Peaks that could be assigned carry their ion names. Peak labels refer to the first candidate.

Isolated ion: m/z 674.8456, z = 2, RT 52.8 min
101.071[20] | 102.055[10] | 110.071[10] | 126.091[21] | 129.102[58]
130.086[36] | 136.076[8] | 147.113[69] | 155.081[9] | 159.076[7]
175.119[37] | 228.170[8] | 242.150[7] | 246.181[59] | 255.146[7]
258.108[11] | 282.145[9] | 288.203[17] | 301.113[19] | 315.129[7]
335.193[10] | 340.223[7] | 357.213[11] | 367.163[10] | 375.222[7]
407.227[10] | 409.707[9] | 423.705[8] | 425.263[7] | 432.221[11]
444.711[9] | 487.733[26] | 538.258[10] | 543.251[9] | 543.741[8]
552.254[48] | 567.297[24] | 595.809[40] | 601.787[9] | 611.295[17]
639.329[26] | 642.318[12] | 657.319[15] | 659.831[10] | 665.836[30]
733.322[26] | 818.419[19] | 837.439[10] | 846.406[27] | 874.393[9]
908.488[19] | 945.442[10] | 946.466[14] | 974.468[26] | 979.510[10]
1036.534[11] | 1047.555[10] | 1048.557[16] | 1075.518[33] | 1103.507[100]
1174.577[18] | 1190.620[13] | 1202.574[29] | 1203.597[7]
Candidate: no confident match
Neutral mass: 1347.677 Da

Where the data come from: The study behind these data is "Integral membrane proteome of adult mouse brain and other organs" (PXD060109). The material is from Mus musculus. Recorded for this sample: genotype: wild type; material: heart; extract: integral membrane fraction (carbonate-extracted); time: adult. The digest was prepared with trypsin.